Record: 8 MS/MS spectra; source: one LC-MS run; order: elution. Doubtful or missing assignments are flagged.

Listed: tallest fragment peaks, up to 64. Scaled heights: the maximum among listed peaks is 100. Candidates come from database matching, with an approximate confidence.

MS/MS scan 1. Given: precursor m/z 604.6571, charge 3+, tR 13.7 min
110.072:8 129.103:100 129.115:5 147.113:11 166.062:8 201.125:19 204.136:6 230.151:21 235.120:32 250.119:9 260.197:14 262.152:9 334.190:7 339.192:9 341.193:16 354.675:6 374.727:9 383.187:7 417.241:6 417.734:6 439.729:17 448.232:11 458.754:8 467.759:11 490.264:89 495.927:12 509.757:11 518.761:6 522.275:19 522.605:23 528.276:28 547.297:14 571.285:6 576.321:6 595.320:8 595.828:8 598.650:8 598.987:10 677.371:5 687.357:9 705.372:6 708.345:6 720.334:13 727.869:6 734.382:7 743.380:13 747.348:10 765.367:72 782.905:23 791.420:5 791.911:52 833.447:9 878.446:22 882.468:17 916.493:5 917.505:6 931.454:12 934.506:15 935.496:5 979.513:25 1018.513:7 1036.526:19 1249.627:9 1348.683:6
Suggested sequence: TKPHVNVGTIGH(+15.99)VDHGK (0.35) / TKPHVNVGTIGHVDH(+15.99)GK (0.15)
Assignments for the first candidate:
| m/z | ion |
|---|---|
| 147.113 | y1 |
| 204.136 | y2 |
| 341.193 | y3 |
| 708.345 | y6 |
| 354.675 | y6^2 |
| 765.367 | y7 |
| 383.187 | y7^2 |
| 878.446 | y8 |
| 439.729 | y8^2 |
| 979.513 | y9 |
| 1036.526 | y10 |
| 518.761 | y10^2 |
| 1249.627 | y12 |
| 1348.683 | y13 |
| 743.380 | y14^2 |
| 495.927 | y14^3 |
| 791.911 | y15^2 |
| 528.276 | y15^3 |
| 230.151 | b2 |
| 677.371 | b6 |
| 339.192 | b6^2 |
| 833.447 | b8 |
| 417.241 | b8^2 |
| 934.506 | b9 |
| 467.759 | b9^2 |
| 129.103 | y1-H2O |
| 747.348 | y7-H2O |
| 1018.513 | y10-H2O |
| 509.757 | y10-H2O^2 |
| 734.382 | y14-H2O^2 |
| 782.905 | y15-H2O^2 |
| 916.493 | b9-H2O |
| 458.754 | b9-H2O^2 |
| 727.869 | b14-NH3^2 |
| 598.650 | p-H2O^3 |
| 598.987 | p-NH3^3 |
| 235.120 | internal PH |
| 334.190 | internal PHV |
| 448.232 | internal PHVN |
| 547.297 | internal PHVNV |
| 110.072 | imm. H |

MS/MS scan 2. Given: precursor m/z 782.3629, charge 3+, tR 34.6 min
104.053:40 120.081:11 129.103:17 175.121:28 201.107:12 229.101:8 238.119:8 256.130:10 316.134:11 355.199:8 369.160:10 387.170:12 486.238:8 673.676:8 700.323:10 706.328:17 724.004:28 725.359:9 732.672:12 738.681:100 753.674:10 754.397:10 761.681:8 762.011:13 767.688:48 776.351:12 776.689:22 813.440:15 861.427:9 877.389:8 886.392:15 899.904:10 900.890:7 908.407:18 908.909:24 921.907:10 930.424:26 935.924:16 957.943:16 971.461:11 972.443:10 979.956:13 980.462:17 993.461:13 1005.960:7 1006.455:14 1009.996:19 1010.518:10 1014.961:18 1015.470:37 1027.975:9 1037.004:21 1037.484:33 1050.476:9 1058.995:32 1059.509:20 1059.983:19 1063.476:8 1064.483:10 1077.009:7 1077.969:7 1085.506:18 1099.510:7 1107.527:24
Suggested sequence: MPSAVGYQPTLATEMGQLQER, carrying a calcium ion in place of two protons (+37.947 Da) at an undetermined site (0.40)
Assignments:
| m/z | ion |
|---|---|
| 175.121 | y1 |
| 861.427 | y7 |
| 930.424 | y16^2 |
| 979.956 | y17^2 |
| 1015.470 | y18^2 |
| 1058.995 | y19^2 |
| 1107.527 | y20^2 |
| 738.681 | y20^3 |
| 229.101 | b2 |
| 316.134 | b3 |
| 387.170 | b4 |
| 486.238 | b5 |
| 706.328 | b7 |
| 921.907 | y16-NH3^2 |
| 971.461 | y17-NH3^2 |
| 1006.455 | y18-H2O^2 |
| 1050.476 | y19-NH3^2 |
| 369.160 | b4-H2O |
| 201.107 | a2 |
| 776.351 | p-H2O^3 |
| 776.689 | p-NH3^3 |
| 238.119 | internal PSA-H2O |
| 256.130 | internal PSA |
| 355.199 | internal PSAV |
| 104.053 | imm. M |
| 980.462 | y17^2+i |

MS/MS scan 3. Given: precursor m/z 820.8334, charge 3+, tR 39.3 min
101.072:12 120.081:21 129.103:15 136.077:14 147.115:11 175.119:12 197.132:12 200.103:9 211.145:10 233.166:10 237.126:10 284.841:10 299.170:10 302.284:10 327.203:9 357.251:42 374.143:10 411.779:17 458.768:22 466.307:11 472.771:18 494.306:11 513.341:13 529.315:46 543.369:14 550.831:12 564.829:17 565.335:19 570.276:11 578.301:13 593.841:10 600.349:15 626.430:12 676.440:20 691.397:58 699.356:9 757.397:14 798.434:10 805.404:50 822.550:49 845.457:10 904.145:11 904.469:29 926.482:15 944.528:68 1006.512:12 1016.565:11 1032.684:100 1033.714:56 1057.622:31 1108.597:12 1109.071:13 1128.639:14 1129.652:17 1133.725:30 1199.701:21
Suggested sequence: AAGVAAHLPGVIAAQTPLPVIGVPIK (0.99)
Assignments:
| m/z | ion |
|---|---|
| 147.115 | y1 |
| 357.251 | y3 |
| 513.341 | y5 |
| 626.430 | y6 |
| 822.550 | y8 |
| 411.779 | y8^2 |
| 1032.684 | y10 |
| 1133.725 | y11 |
| 200.103 | b3 |
| 299.170 | b4 |
| 578.301 | b7 |
| 691.397 | b8 |
| 845.457 | b10 |
| 944.528 | b11 |
| 472.771 | b11^2 |
| 1057.622 | b12 |
| 529.315 | b12^2 |
| 1128.639 | b13 |
| 564.829 | b13^2 |
| 1199.701 | b14 |
| 600.349 | b14^2 |
| 129.103 | y1-H2O |
| 211.145 | internal LP |
| 466.307 | internal PVIGV |
| 101.072 | imm. Q |
| 565.335 | b13^2+i |

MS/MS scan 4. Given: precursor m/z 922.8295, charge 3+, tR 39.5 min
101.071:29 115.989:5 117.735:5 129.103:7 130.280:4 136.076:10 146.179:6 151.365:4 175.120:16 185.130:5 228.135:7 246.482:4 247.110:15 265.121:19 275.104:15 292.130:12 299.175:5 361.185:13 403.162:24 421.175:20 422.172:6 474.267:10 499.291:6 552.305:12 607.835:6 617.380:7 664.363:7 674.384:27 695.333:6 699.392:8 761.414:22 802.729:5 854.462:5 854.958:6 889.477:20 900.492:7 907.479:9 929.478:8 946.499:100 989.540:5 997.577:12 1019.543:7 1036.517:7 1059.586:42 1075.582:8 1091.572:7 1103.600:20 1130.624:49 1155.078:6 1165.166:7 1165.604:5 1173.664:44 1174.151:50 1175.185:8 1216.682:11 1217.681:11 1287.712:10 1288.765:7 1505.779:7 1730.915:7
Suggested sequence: EYQPVLVHAGPFANIAIGQSSIIADR (0.90)
Assignments:
| m/z | ion |
|---|---|
| 175.120 | y1 |
| 361.185 | y3 |
| 474.267 | y4 |
| 674.384 | y6 |
| 761.414 | y7 |
| 889.477 | y8 |
| 946.499 | y9 |
| 1059.586 | y10 |
| 1130.624 | y11 |
| 1075.582 | y21^2 |
| 1173.664 | y23^2 |
| 421.175 | b3 |
| 854.462 | b16^2 |
| 929.478 | y9-NH3 |
| 275.104 | b2-H2O |
| 403.162 | b3-H2O |
| 1019.543 | b9-H2O |
| 1505.779 | b14-H2O |
| 265.121 | a2 |
| 185.130 | internal IA |
| 228.135 | internal NI |
| 292.130 | internal YQ |
| 299.175 | internal ANI |
| 617.380 | internal PVLVHA |
| 101.071 | imm. Q |
| 136.076 | imm. Y |
| 854.958 | b16^2+i |

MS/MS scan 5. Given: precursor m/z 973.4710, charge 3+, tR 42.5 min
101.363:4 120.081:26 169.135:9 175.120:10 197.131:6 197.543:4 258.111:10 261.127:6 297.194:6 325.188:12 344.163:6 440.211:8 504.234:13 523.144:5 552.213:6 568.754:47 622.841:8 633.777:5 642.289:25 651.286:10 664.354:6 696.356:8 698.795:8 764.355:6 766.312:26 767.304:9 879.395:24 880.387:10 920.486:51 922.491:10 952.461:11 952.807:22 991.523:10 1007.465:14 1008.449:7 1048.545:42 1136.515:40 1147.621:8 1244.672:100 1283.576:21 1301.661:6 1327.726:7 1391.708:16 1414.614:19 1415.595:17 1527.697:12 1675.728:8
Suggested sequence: HADNNVDIQEFMIM(+15.99)PVGAPNFAEALR picked at isotope +3 (0.70) / HADNNVDIQEFMIM(+15.99)PVGAPN(+0.98)FAEALR picked at isotope +2 (0.10)
Assignments for the first candidate:
| m/z | ion |
|---|---|
| 175.120 | y1 |
| 552.213 | b5 |
| 651.286 | b6 |
| 766.312 | b7 |
| 879.395 | b8 |
| 440.211 | b8^2 |
| 1007.465 | b9 |
| 504.234 | b9^2 |
| 1136.515 | b10 |
| 568.754 | b10^2 |
| 1283.576 | b11 |
| 642.289 | b11^2 |
| 1414.614 | b12 |
| 1527.697 | b13 |
| 764.355 | b13^2 |
| 633.777 | b11-NH3^2 |
| 698.795 | b12-H2O^2 |
| 169.135 | internal PV-CO |
| 197.131 | internal PV |
| 258.111 | internal QE |
| 261.127 | internal IM(+15.99) |
| 325.188 | internal PVGA |
| 344.163 | internal M(+15.99)PV |
| 120.081 | imm. F |

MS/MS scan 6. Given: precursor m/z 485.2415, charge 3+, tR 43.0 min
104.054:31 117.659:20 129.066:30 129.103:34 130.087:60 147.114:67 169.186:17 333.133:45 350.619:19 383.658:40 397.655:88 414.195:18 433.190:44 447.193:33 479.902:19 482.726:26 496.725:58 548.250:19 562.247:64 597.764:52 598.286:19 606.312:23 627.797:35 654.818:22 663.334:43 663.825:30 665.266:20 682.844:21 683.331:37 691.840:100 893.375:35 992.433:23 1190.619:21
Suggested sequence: AGNAALEEVVMALK plus a calcium ion in place of two protons (+37.947 Da), site not determined (0.90)
Assignments:
| m/z | ion |
|---|---|
| 147.114 | y1 |
| 606.312 | y11^2 |
| 663.334 | y12^2 |
| 691.840 | y13^2 |
| 129.066 | b2 |
| 665.266 | b7 |
| 893.375 | b9 |
| 992.433 | b10 |
| 129.103 | y1-H2O |
| 130.087 | y1-NH3 |
| 654.818 | y12-NH3^2 |
| 682.844 | y13-H2O^2 |
| 683.331 | y13-NH3^2 |
| 104.054 | imm. M |

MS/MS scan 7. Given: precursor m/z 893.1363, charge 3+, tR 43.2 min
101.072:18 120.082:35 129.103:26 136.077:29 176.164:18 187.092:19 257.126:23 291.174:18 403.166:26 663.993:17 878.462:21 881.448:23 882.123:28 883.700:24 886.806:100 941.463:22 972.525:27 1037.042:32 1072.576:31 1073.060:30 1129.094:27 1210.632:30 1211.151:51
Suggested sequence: QQYLAEMQKAREEAQAIIQQATK picked at isotope +1 (0.60)
Assignments:
| m/z | ion |
|---|---|
| 972.525 | y17^2 |
| 1037.042 | y18^2 |
| 1072.576 | y19^2 |
| 1129.094 | y20^2 |
| 1210.632 | y21^2 |
| 257.126 | b2 |
| 129.103 | y1-H2O |
| 403.166 | b3-NH3 |
| 101.072 | a1 |
| 886.806 | p-H2O^3 |
| 136.077 | imm. Y |

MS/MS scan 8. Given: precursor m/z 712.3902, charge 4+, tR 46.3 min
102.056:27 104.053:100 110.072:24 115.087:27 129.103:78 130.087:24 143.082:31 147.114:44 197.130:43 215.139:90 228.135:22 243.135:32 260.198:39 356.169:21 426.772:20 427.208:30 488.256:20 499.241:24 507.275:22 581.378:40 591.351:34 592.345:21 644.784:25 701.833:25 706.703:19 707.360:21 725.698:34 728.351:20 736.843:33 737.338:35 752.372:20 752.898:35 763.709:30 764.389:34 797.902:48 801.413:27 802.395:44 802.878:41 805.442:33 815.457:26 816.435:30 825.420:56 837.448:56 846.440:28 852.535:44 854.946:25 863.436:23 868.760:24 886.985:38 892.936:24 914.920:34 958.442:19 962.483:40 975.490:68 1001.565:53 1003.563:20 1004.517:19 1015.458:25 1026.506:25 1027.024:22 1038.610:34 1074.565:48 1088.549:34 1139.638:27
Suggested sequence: AALNHPELEVVAVNDLTDAGTLAHLLK with a sodium ion in place of a proton (+21.982 Da); the site is not settled (0.90)
Assignments:
| m/z | ion |
|---|---|
| 147.114 | y1 |
| 260.198 | y2 |
| 581.378 | y5 |
| 852.535 | y8 |
| 426.772 | y8^2 |
| 1038.610 | y10 |
| 1139.638 | y11 |
| 837.448 | y16^2 |
| 886.985 | y17^2 |
| 143.082 | b2 |
| 507.275 | b5 |
| 846.440 | b8 |
| 975.490 | b9 |
| 488.256 | b9^2 |
| 1074.565 | b10 |
| 797.902 | b15^2 |
| 962.483 | b18^2 |
| 1026.506 | b20^2 |
| 825.420 | b24^3 |
| 129.103 | y1-H2O |
| 130.087 | y1-NH3 |
| 115.087 | a2 |
| 102.056 | imm. E |
| 110.072 | imm. H |

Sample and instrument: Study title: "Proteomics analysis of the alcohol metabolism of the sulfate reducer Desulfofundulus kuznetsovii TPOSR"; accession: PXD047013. Source species: Desulfofundulus sp. TPOSR. The study asks which enzymes a newly isolated thermophilic sulfate reducer uses to oxidise methanol, since its methyl transferase operon is incomplete. Cells were grown with sulfate and methanol, ethanol or lactate as electron donor, in medium with or without cobalt and vitamin B12, and whole-cell proteomes were compared by label-free quantification. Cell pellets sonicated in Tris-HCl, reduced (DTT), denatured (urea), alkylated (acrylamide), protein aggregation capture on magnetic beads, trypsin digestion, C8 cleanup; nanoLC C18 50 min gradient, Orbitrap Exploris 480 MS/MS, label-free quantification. The sample: strain: TPOSR (DSM 110707); genome: GCF_011393055.1; material: cells; treatment: lactate (20 mM) as electron donor; time: mid-exponential phase. Proteins were cut into peptides with trypsin. Fragmentation was carried out by HCD, with Orbitrap Exploris 480 as the instrument.